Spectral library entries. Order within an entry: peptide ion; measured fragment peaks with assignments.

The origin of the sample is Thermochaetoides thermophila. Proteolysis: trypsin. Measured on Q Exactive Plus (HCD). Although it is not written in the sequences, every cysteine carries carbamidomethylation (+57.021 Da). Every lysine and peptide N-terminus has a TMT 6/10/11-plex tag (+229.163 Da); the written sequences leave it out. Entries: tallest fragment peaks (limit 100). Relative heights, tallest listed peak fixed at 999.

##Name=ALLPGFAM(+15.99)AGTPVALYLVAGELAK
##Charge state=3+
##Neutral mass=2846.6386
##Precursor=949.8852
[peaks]
105.62: 68
120.08: 216 = F immonium
136.07: 146 = Y immonium
169.13: 136 = int PV-CO
173.46: 533
173.47: 436
183.15: 131
194.79: 69
197.13: 200 = int PV
230.17: 320 = whole tag
247.13: 141
248.18: 224
268.16: 406 = int LPG
277.15: 74 = int LY
301.21: 94 = b1+
343.25: 77
351.20: 88
353.25: 82
357.25: 73
367.25: 70
376.27: 718 = y1+
381.25: 121 = int LLPG
396.65: 109
396.76: 83
414.29: 251 = b2+
415.26: 87
447.31: 502 = y2+
450.28: 232 = y7-NH3++
457.26: 303
457.80: 68
490.32: 149
523.80: 196
527.37: 570 = b3+
544.31: 97 = int PVALY
559.31: 74
560.40: 284 = y3+
564.31: 89
603.40: 133
615.37: 111
624.42: 98 = b4+
630.34: 91
638.35: 277
657.40: 69 = int PVALYL
663.88: 103
677.87: 109
681.44: 118 = b5+
689.43: 252 = y4+
727.40: 135
727.90: 165
728.45: 143 = y5-H2O+
736.41: 129
746.46: 999 = y5+
749.32: 73
762.92: 197
771.42: 71
771.93: 122
778.89: 69
808.74: 72
817.50: 653 = y6+
819.46: 197
828.51: 192 = b6+
828.96: 67
830.52: 69
876.99: 82
877.49: 128
885.46: 71
887.99: 68
899.55: 258 = b7+
901.48: 68
912.01: 69
916.56: 342 = y7+
936.53: 173
968.50: 102
1020.18: 71
1029.64: 202 = y8+
1046.58: 188 = b8+
1047.45: 71
1053.63: 106 = b9-CH4SO+
1061.54: 144
1095.63: 172
1110.57: 112
1113.64: 69
1117.62: 205 = b9+
1133.89: 104
1174.64: 101 = b10+
1183.28: 68
1192.70: 173 = y9+
1275.69: 523 = b11+
1290.21: 72
1346.52: 67
1376.82: 85 = y11+
1414.96: 71
1416.02: 72
1572.94: 104 = y13+
1623.08: 68
1656.96: 70 = y14-NH3+
1928.81: 79
1929.94: 94
1931.26: 102
1957.56: 74
Est. probability: 99%

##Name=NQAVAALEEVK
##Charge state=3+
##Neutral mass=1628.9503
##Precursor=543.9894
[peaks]
102.05: 12 = E immonium
120.08: 13
136.08: 20
157.13: 44 = int AL-CO
171.11: 13 = int AV
173.15: 12
173.46: 19
173.47: 39
175.12: 28
183.11: 33
185.13: 35 = int AL
204.13: 14
215.14: 50 = int LE-CO
222.64: 18
230.17: 118 = whole tag
231.10: 15 = int EE-CO
236.64: 34
238.18: 30 = y2++
241.08: 38 = int EE-H2O
242.15: 13 = int AVA
243.13: 99 = int LE
248.18: 30
259.09: 70 = int EE
272.16: 147
314.17: 21 = int ALE
321.19: 13
321.69: 295
343.25: 33
344.21: 20 = b1+
356.71: 21
356.75: 14
357.21: 376
359.25: 13 = y1-NH3+
372.18: 29 = int LEE
375.27: 28
376.27: 823 = y1+
392.73: 121
430.28: 12
431.29: 22
433.30: 69
449.27: 29
453.78: 17
456.34: 59
462.30: 13
463.31: 29
472.27: 145 = b2+
473.33: 26
474.34: 20
475.34: 572 = y2+
494.32: 16
504.33: 90
515.31: 24 = a3+
528.38: 15
528.88: 76
541.39: 23
542.30: 14
558.42: 26
569.42: 30
571.36: 25
575.37: 74
585.35: 30
586.38: 82 = y3-H2O+
603.38: 22
604.39: 591 = y3+
614.38: 36 = a4+
620.90: 14
641.37: 14
642.38: 515 = b4+
655.87: 15
664.38: 15
671.39: 15
685.41: 68 = a5+
695.47: 21
697.41: 20
697.48: 14
698.44: 28
705.43: 14
712.41: 30
712.49: 24
713.41: 710 = b5+
732.43: 20
733.43: 611 = y4+
736.91: 14
742.43: 23
744.42: 14
745.48: 17
756.45: 40 = a6+
783.45: 41
784.45: 999 = b6+
811.53: 20
846.51: 148 = y5+
897.53: 151 = b7+
917.55: 49 = y6+
929.52: 19
931.53: 14
932.54: 18
941.59: 23
988.58: 38 = y7+
1026.58: 59 = b8+
1155.62: 28 = b9+
Est. probability: 99%

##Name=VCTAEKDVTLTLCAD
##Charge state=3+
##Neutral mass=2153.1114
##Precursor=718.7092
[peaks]
102.05: 145 = E immonium
120.08: 61
133.04: 193 = C(cam) immonium
134.04: 73 = y1+
136.08: 88
155.08: 111
159.09: 55
169.13: 214
173.46: 944
173.47: 213
183.11: 71
187.14: 99
197.13: 161
204.08: 114
205.08: 191 = y2+
215.14: 59
217.13: 57
226.15: 63
230.17: 205 = whole tag
232.07: 261
241.08: 46
243.13: 47
248.18: 80
254.15: 108
259.09: 114
285.69: 62
298.18: 139
329.24: 69 = b1+
339.24: 51
365.11: 199 = y3+
371.24: 61
376.22: 81
376.27: 306
398.15: 54
433.30: 69
435.76: 100
443.78: 145
458.28: 81
463.31: 218
472.29: 50
473.33: 115
478.32: 45
482.26: 56
488.27: 105
500.28: 99
547.64: 47
559.98: 87
560.32: 55
570.38: 143
574.33: 105 = b6++
576.35: 52
577.35: 545
582.00: 56
590.31: 87 = b3+
628.39: 319
631.34: 81
631.84: 643 = b7++
673.41: 55 = int KDVT
681.38: 490 = b8++
689.43: 45
690.43: 635
722.89: 311 = b9-H2O++
731.40: 61
731.90: 552 = b9++
741.47: 401
774.45: 140
779.44: 85 = b10-H2O++
784.44: 54
787.94: 98
788.44: 559 = b10++
816.95: 409
824.97: 153
829.45: 60
829.96: 879 = b11-H2O++
838.46: 69
838.97: 684 = b11++
869.53: 66
870.51: 418
873.49: 64
881.51: 59
886.57: 532
887.01: 200
895.51: 200 = b12++
930.02: 215
943.57: 496
945.18: 77
949.48: 202
961.52: 125
971.56: 64
975.52: 122 = b13++
998.55: 79
999.55: 999
1056.66: 174
1062.56: 108
1080.62: 56
1098.62: 525
1187.83: 45
1211.70: 256
1268.73: 264
1931.51: 98
Est. probability: 99%

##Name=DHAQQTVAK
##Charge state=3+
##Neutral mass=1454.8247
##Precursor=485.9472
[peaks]
101.07: 79 = Q immonium
110.07: 50 = H immonium
146.09: 14
173.13: 45 = int TV-CO
173.47: 14
175.12: 31
183.08: 11
184.11: 12
200.10: 29 = int AQ
201.12: 19 = int TV
212.10: 42 = int QT-H2O
213.09: 11
227.63: 100
230.11: 16 = int QT
230.17: 122 = whole tag
239.11: 13
240.10: 24
241.63: 212 = b2++
247.20: 11
248.18: 47
257.12: 15 = int QQ
263.15: 25
266.15: 12
277.15: 96 = b3++
285.66: 151
304.16: 16
323.13: 21
327.18: 119
332.17: 15 = b4-H2O++
340.16: 17
340.68: 12
341.15: 13
341.18: 373 = b4++
345.20: 131 = b1+
349.69: 123
376.27: 296 = y1+
379.24: 33 = y5-H2O++
382.70: 39
391.21: 63
396.20: 20 = b5-H2O++
396.69: 71 = b5-NH3++
405.21: 204 = b5++
424.22: 12
429.70: 15
432.73: 20
433.22: 33
433.72: 48
434.27: 15
434.76: 14
437.72: 14
438.21: 129
438.26: 26
441.74: 17
443.27: 23 = y6-H2O++
446.31: 30
446.73: 302 = b6-H2O++
447.31: 999 = y2+
453.74: 16
454.24: 297
455.26: 15
455.73: 61 = b6++
464.25: 12 = b2-H2O+
473.75: 18
474.27: 20
474.60: 27
479.94: 18 = precursor-H2O+++
480.27: 49 = precursor-NH3+++
480.64: 43
481.25: 14
482.26: 500 = b2+
499.28: 11
525.30: 85 = a3+
535.28: 13 = b3-H2O+
545.38: 14
546.38: 462 = y3+
552.29: 16
553.29: 497 = b3+
570.32: 41
577.38: 18
603.40: 13
622.34: 22
629.42: 22 = y4-H2O+
641.89: 12
646.43: 12
647.43: 381 = y4+
650.34: 13
650.86: 15
650.90: 13
653.36: 47 = a4+
663.34: 12 = b4-H2O+
681.35: 286 = b4+
698.38: 13
740.45: 14
757.48: 27 = y5-H2O+
758.46: 83 = y5-NH3+
775.49: 108 = y5+
809.41: 38 = b5+
869.50: 26
886.52: 15 = y6-NH3+
892.45: 12 = b6-H2O+
Est. probability: 99%